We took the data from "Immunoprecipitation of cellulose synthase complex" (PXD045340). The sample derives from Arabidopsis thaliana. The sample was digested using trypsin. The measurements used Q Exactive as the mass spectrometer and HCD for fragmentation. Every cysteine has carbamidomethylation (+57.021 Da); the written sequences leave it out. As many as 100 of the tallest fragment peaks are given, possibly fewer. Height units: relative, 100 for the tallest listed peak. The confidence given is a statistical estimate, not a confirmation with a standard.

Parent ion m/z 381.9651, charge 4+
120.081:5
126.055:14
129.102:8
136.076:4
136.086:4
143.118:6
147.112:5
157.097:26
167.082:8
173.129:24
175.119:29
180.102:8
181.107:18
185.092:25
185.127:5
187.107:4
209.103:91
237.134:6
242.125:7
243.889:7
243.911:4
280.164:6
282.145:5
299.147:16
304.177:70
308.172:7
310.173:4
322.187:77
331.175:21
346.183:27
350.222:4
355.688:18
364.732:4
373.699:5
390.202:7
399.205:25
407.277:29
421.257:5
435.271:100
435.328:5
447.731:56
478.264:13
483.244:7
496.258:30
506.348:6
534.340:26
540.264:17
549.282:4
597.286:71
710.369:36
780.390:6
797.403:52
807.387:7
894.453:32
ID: HALIVPPSLGGHGNR
Reliability: firm, 99%
Elemental formula: C67H109N23O18; Calculated monoisotopic mass: 1523.8321 Da; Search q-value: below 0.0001; Observed mass: 1523.831 Da
Annotated peaks:
157.097 internal PS-CO
167.082 internal PS-H2O
175.119 y1
181.107 a2
185.092 internal PS
185.127 internal AL
209.103 b2
242.125 y4 2+
282.145 internal PPS
299.147 y6 2+
304.177 b3-H2O
322.187 b3
331.175 y10 3+
346.183 y3
355.688 y7 2+
390.202 y8-H2O 2+
399.205 y8 2+
407.277 a4
435.271 b4
447.731 y9 2+
483.244 y4
496.258 y10 2+
506.348 a5
534.340 b5
540.264 y5
549.282 internal PSLGGH
597.286 y6
710.369 y7
797.403 y8
894.453 y9